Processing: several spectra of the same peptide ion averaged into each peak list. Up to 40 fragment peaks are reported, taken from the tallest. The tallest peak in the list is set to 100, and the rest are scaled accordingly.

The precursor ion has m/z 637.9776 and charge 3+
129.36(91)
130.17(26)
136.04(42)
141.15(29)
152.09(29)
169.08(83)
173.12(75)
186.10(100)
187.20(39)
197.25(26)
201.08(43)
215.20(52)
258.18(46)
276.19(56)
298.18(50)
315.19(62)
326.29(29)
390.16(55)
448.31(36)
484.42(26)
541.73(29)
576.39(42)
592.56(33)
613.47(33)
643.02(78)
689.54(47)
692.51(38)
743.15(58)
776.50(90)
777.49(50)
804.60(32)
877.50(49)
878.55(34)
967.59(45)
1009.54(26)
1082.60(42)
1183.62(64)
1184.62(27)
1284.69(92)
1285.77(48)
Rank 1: GQEITVTTDYDIKGDEK
Confidence: near certain
Mods: none
Chemical formula: C81H130N20O33
Calculated monoisotopic mass: 1910.9109 Da
Bond coverage: 13 of 16
Interpreted peaks: 136.04 -> imm(Y), 186.10 -> b2, 276.19 -> y2, 298.18 -> b3-NH3, 315.19 -> b3, 448.31 -> y4, 484.42 -> y8^2+, 541.73 -> y9^2+, 576.39 -> y5, 592.56 -> y10^2+, 643.02 -> y11^2+, 689.54 -> y6, 692.51 -> y12^2+, 743.15 -> y13^2+, 804.60 -> y7, 967.59 -> y8, 1082.60 -> y9, 1183.62 -> y10, 1184.62 -> y10 iso1, 1284.69 -> y11, 1285.77 -> y11 iso1

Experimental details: Sample from Zea mays. For these spectra the fragmentation method was HCD. Fragments were measured at unit resolution, so match them within 0.5 m/z.